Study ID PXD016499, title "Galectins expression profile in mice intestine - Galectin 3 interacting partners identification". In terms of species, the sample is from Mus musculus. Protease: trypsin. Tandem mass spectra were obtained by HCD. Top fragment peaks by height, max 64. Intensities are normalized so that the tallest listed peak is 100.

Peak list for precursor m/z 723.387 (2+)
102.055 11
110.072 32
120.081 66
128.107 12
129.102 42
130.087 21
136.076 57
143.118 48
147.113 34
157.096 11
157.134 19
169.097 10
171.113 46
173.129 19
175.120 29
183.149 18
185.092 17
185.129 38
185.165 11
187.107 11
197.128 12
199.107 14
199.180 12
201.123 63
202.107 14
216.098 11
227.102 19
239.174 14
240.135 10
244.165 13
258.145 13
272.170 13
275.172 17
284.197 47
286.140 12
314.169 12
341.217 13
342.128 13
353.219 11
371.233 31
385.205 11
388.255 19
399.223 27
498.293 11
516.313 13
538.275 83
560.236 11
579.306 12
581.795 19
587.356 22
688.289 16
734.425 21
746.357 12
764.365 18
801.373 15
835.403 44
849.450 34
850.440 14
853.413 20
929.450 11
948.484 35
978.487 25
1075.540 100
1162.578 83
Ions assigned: y(1) +K 147.113; y(2) +Q 275.172; y(3) +L 388.255; y(4) +Q 516.313; y(5) +A 587.356; y(6) +F 734.425; y(7) +D 849.450; y(8) +E 978.487; y(9) +P 1075.540; y(9) 2+ 538.275; y(10) +S 1162.578; y(10) 2+ 581.795; b(2) +GL 171.113; b(3) +I 284.197; b(4) +S 371.233; y(1)-H2O 129.102; y(1)-NH3 130.087; y(2)-NH3 258.145; b(4)-H2O 353.219; b(6)-H2O 579.306; a(2) 143.118; internal SP-CO 157.096; internal IS-CO 173.129; internal SP 185.092; internal PE-CO 199.107; internal IS 201.123; internal PE 227.102; internal PED 342.128; internal PEDFA 560.236; immonium E 102.055; immonium F 120.081
Plausible peptides: {"GLISPEDFAQLQK": "99%"}
Mods: none
Chemical formula: C65H104N16O21
Explained intensity: 62%
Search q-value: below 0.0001
Neutral mass: 1444.759 Da